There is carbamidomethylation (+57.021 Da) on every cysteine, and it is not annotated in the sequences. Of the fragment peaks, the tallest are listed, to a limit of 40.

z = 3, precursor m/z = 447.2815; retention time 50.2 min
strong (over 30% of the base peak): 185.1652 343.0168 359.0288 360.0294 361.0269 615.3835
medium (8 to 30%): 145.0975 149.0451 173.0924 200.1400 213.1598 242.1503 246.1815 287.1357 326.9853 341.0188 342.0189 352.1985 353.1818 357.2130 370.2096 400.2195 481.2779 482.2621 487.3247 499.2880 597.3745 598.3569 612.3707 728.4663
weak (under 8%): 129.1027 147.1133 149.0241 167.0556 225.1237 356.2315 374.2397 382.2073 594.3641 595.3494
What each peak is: y1 +K (147.1133), y2 +V (246.1815), y3 +Q (374.2397), y4 +L (487.3247), y5 +Q (615.3835), y6 +L (728.4663), b2 +VI (213.1598), b5 +TAN (499.2880), b6 +I (612.3707), y1-H2O (129.1027), y3-H2O (356.2315), y3-NH3 (357.2130), y5-NH3 (598.3569), b5-H2O (481.2779), b5-NH3 (482.2621), b6-H2O (594.3641), b6-NH3 (595.3494), a2 (185.1652), internal TAN (287.1357), internal QLQ (370.2096), internal ITAN (400.2195)
Putative peptide: VITANILQLQVK
Est. probability: 0.99
Calculated monoisotopic mass: 1338.8235 Da
Source protein: BPI fold-containing family B member 1 (BPIFB1, Q8TDL5)
Location: 89-100
Measured neutral mass: 1338.823 Da
Stretches of unproven order: V1-I2, T3-N5

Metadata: The sample originates from Homo sapiens. Protease used: trypsin. How were the ions fragmented? By HCD.